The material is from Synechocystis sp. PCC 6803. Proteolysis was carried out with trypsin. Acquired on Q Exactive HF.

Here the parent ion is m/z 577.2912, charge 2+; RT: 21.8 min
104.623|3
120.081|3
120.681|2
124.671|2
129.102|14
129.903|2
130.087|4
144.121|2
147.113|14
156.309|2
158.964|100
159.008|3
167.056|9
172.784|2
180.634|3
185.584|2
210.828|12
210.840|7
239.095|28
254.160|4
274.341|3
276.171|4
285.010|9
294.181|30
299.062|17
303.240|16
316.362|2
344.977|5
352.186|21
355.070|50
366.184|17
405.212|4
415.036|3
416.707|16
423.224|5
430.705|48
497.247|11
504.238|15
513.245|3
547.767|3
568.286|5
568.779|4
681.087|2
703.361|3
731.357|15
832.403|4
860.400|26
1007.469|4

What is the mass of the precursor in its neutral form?
Mass (neutral) 1152.568 Da, computed as (m/z − 1.00728) × 2.

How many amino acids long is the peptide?
Number of residues: 9.

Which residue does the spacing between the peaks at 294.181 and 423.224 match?
That is a gap of 129.043, so it matches glutamate (E) (residue mass 129.043).

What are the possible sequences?
RPENPHEFK
Match confidence: 99%
Lower-ranked matches: none found

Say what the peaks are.
b_7++: 430.705
y_2: 294.181
b_7: 860.400
b_6++: 366.184
b_8++: 504.238
b_6: 731.357
y_1: 147.113
y_1-H2O: 129.102
b_4: 497.247
parent-H2O++: 568.286
y_3: 423.224
parent-NH3++: 568.779
a_7: 832.403
b_2: 254.160
y_1-NH3: 130.087
y_2-H2O: 276.171
b_8: 1007.469
y_3-H2O: 405.212
imm F: 120.081
a_6: 703.361